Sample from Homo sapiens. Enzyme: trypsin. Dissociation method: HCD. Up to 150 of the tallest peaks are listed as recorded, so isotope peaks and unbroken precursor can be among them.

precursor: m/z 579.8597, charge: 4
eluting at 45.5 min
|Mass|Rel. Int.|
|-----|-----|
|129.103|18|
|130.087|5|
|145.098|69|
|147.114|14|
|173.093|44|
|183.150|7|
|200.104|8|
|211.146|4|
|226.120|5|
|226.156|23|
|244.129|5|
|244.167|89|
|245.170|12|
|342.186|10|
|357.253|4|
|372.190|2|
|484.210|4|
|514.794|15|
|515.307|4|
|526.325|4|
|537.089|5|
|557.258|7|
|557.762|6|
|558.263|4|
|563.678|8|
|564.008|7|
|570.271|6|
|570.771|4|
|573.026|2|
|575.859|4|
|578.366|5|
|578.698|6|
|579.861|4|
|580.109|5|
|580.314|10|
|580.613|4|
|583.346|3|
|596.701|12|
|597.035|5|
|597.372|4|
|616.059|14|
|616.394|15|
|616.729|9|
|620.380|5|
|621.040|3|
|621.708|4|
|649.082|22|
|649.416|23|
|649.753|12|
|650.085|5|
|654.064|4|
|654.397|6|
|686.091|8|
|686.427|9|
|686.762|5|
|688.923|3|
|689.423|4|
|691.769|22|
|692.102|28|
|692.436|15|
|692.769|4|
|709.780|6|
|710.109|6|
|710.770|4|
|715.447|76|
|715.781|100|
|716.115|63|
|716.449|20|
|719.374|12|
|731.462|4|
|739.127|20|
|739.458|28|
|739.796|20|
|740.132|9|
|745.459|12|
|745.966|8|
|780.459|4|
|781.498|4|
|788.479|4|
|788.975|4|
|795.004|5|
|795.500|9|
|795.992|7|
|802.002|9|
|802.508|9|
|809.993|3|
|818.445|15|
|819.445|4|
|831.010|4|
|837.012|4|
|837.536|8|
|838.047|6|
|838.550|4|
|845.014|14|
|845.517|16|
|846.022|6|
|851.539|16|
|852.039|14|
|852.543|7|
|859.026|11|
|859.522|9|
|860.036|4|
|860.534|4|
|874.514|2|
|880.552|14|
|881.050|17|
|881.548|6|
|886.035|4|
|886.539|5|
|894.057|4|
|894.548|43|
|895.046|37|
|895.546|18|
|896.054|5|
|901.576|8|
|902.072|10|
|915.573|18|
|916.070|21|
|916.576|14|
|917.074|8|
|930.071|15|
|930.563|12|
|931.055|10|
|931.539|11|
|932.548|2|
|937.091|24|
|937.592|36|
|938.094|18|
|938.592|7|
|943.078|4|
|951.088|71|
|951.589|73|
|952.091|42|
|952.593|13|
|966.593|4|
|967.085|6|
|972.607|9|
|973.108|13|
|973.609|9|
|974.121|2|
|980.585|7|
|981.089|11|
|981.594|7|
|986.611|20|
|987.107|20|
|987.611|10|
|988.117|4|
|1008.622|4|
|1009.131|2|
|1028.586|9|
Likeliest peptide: TAAQVLIRFHIQRNVIVIPK
ID confidence: 99%
Alternatives: none in contention
Formula: C107H182N32O25; Error: +6.2 ppm; Explained intensity: 43%; Bond coverage: 10 of 19; From protein: Aldo-keto reductase family 1 member B10 (AKR1B10, O60218); Neutral mass: 2315.410 Da; Order not fixed by the main ion series: L6-V15
Marked peaks: {"129.103": "y(1)-H2O", "130.087": "y(1)-NH3", "145.098": "a(2)", "147.114": "y(1)", "173.093": "b(2)", "226.120": "b(3)-H2O", "226.156": "y(2)-H2O", "244.129": "b(3)", "244.167": "y(2)", "245.170": "y(2) iso1", "357.253": "y(3)", "372.190": "b(4)", "579.861": "parent(4+)", "580.109": "parent(4+) iso1", "583.346": "b(15)(3+)", "616.059": "y(15)(3+)", "616.394": "y(15)(3+) iso1", "616.729": "y(15)(3+) iso2", "621.040": "b(16)(3+)", "649.082": "y(16)(3+)", "649.416": "y(16)(3+) iso1", "649.753": "y(16)(3+) iso2", "650.085": "y(16)(3+) iso3", "654.064": "b(17)(3+)", "654.397": "b(17)(3+) iso1", "691.769": "y(17)(3+)", "692.102": "y(17)(3+) iso1", "692.436": "y(17)(3+) iso2", "692.769": "y(17)(3+) iso3", "715.447": "y(18)(3+)", "715.781": "y(18)(3+) iso1", "716.115": "y(18)(3+) iso2", "716.449": "y(18)(3+) iso3", "739.127": "y(19)(3+)", "739.458": "y(19)(3+) iso1", "739.796": "y(19)(3+) iso2", "740.132": "y(19)(3+) iso3", "874.514": "b(15)(2+)", "980.585": "b(17)(2+)", "981.089": "b(17)(2+) iso1", "981.594": "b(17)(2+) iso2"}